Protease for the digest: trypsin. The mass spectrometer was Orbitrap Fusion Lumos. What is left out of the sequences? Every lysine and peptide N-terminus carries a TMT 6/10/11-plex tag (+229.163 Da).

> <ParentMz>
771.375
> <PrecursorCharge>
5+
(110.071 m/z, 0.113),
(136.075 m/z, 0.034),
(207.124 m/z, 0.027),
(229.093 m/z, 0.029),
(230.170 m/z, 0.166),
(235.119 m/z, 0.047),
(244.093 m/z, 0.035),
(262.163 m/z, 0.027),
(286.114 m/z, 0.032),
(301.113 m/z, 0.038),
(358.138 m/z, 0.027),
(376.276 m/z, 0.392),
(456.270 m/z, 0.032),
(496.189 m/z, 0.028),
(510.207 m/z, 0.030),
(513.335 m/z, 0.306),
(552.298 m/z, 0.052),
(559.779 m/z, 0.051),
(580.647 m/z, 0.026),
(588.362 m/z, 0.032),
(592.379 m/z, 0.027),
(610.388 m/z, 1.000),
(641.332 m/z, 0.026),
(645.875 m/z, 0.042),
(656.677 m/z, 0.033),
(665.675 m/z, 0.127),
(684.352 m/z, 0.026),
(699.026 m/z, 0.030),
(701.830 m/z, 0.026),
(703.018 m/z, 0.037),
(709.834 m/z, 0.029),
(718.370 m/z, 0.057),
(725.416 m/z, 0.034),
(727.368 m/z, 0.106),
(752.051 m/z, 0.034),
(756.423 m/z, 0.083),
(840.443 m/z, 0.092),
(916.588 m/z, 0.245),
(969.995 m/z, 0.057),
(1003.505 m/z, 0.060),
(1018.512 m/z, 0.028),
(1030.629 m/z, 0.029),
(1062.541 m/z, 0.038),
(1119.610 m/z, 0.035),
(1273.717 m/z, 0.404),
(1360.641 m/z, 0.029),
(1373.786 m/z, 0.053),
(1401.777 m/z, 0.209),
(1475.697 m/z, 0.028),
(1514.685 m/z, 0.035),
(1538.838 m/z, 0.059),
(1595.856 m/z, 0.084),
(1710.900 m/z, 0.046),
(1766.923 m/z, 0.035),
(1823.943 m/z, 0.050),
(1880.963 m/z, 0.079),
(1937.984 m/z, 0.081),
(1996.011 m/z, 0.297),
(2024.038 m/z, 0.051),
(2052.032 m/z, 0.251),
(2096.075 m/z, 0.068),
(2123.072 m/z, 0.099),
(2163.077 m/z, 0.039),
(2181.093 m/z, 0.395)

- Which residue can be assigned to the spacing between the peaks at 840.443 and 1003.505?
  The match is tyrosine (Y): gap 163.062, residue mass 163.063.

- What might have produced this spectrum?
  LKTDNAGDQHGGGGGGGGGAGAAGGGGGENYDDPHK
Conf.: 99%

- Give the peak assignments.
  376.276 y1 +K, 513.335 y2 +H, 610.388 y3 +P, 725.416 y4 +D, 840.443 y5 +D, 1003.505 y6 +Y, 1360.641 y10, 916.588 b4, 1030.629 b5 +N, 1273.717 b8 +AGD, 1401.777 b9 +Q, 1538.838 b10 +H, 1595.856 b11 +G, 1766.923 b14 +GGG, 1823.943 b15 +G, 1880.963 b16 +G, 1937.984 b17 +G, 665.675 b18 3+ +G, 2052.032 b19 +G, 2123.072 b20 +A, 727.368 b21 3+ +G, 592.379 y3-H2O, 1514.685 y13-NH3, 2163.077 b21-NH3, 1373.786 a9, 2024.038 a19, 207.124 internal-PH-CO, 229.093 internal-GGGG, 235.119 internal-PH, 244.093 internal-DQ, 301.113 internal-DNA, 358.138 internal-DNAG, 110.071 imm. H, 136.075 imm. Y, 230.170 cleaved tag

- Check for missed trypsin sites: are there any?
  Missed sites: 1, after K2.